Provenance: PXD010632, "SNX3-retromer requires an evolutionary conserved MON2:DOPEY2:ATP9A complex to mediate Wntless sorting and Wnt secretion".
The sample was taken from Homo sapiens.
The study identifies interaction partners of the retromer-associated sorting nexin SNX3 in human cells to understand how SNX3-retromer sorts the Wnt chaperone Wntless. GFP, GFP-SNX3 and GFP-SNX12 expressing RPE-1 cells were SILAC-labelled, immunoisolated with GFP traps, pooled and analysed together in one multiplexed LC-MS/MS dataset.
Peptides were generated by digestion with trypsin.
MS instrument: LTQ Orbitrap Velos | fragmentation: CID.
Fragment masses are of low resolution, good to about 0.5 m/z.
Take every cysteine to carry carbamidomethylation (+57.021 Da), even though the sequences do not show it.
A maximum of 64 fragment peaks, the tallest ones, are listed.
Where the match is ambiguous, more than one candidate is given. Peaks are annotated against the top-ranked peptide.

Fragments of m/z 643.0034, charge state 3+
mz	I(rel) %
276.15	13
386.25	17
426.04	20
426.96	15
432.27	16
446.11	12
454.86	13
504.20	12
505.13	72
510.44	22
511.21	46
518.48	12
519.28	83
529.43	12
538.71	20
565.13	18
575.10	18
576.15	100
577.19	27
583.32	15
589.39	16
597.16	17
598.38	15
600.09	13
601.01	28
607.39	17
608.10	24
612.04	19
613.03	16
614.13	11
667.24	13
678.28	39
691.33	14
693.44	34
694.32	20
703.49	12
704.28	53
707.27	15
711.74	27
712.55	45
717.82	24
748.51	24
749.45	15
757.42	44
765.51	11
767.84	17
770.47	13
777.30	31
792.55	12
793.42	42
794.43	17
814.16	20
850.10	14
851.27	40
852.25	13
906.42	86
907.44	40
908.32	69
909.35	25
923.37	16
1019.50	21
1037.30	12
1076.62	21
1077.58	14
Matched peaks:
505.13 → y3
576.15 → y4
704.28 → y5
851.27 → y6
908.32 → y7
454.86 → y7++
511.21 → y8++
850.10 → y14++
793.42 → b7
1019.50 → b9
510.44 → b9++
1076.62 → b10
538.71 → b10++
906.42 → y15++ or b8
577.19 → y4 isotope
794.43 → b7 isotope
852.25 → y6 isotope
909.35 → y7 isotope
1077.58 → b10 isotope
Proposed sequence: DLK[Label:13C(6)15N(2)]ITDVIIGFQACCR[Label:13C(6)15N(4)] 0.99
Mass error: +3.2 ppm
Backbone bonds with an ion: 8 of 15
Measured neutral mass: 1925.988 Da